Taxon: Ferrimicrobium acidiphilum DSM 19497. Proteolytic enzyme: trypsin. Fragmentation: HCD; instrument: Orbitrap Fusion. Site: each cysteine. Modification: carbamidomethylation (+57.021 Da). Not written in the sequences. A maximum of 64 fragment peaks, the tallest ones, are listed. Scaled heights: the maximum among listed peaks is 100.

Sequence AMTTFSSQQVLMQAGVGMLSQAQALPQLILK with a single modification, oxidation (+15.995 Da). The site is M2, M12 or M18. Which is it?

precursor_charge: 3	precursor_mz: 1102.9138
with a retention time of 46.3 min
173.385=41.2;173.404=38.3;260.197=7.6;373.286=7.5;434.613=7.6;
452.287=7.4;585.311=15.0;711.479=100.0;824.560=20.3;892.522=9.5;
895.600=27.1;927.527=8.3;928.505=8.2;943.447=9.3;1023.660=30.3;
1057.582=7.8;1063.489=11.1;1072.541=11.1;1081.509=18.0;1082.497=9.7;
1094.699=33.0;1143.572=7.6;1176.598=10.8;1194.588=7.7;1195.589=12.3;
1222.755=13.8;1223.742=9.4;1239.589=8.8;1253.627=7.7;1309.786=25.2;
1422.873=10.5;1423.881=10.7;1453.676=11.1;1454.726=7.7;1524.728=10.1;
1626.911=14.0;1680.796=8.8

Site: M18. Peptide: AMTTFSSQQVLMQAGVGM[+15.9949]LSQAQALPQLILK. It is M18, and not M12, that fits b13 at 1453.676, b14 at 1524.728 and y15 at 1626.911. A fit to b10 at 1081.509, b13 at 1453.676 and y15 at 1626.911 is obtained with M18 and not with M2.

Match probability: 98%
Annotated peaks:
- y2, 260.20
- y3, 373.29
- int. LPQL, 452.29
- y6, 711.48
- y7, 824.56
- y8, 895.60
- y18++, 927.53
- y9, 1023.66
- b10-H2O, 1063.49
- b10, 1081.51
- y10, 1094.70
- b11, 1194.59
- y11, 1222.76
- y12, 1309.79
- y13, 1422.87
- y13 isotope, 1423.88
- b13, 1453.68
- b14, 1524.73
- y15, 1626.91
- b16, 1680.80